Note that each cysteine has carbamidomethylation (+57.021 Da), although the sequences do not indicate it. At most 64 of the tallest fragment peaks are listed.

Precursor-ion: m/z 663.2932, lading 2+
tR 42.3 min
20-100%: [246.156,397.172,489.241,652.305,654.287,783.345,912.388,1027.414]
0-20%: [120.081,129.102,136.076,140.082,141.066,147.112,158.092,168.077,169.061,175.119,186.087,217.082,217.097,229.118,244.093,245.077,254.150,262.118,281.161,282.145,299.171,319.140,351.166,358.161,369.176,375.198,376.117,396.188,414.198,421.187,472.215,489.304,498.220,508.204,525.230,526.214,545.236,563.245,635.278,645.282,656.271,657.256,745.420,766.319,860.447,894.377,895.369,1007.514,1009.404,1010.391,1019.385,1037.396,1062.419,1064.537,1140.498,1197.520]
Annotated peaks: 175.119 = y1 +R, 246.156 = y2 +A, 375.198 = y3 +E, 489.241 = y4 +N, 652.305 = y5 +Y, 783.345 = y6 +M, 912.388 = y7 +E, 1027.414 = y8 +D, 1140.498 = y9 +L, 1197.520 = y10 +G, 186.087 = b2 +QG, 299.171 = b3 +L, 414.198 = b4 +D, 472.215 = y4-NH3, 635.278 = y5-NH3, 766.319 = y6-NH3, 894.377 = y7-H2O, 895.369 = y7-NH3, 1009.404 = y8-H2O, 1010.391 = y8-NH3, 168.077 = b2-H2O, 169.061 = b2-NH3, 281.161 = b3-H2O, 282.145 = b3-NH3, 396.188 = b4-H2O, 397.172 = b4-NH3, 525.230 = b5-H2O, 526.214 = b5-NH3, 656.271 = b6-H2O, 657.256 = b6-NH3, 1062.419 = b9-H2O, 158.092 = a2, 654.287 = precursor-H2O++, 217.082 = DE-CO internal, 229.118 = LD internal, 244.093 = NE internal, 245.077 = DE internal, 358.161 = LDE internal, 376.117 = DEM internal, 136.076 = Y immonium
Proposed peptide: QGLDEMYNEAR (confidence 99%)
Mods: none
Theoretical neutral mass: 1324.5718 Da
Mass error: +0.1 ppm
Taxon: Homo sapiens

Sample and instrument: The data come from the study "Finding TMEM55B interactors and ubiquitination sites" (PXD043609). The sample was prepared from Homo sapiens. Experimental condition: strain: U2OS; material: cells; genotype: overexpression of TMEM55B-GFP; extract: GFP immunoprecipitation, gel bands. The peptides come from proteins digested with trypsin. Instrument: Orbitrap Fusion Lumos (fragmentation by HCD).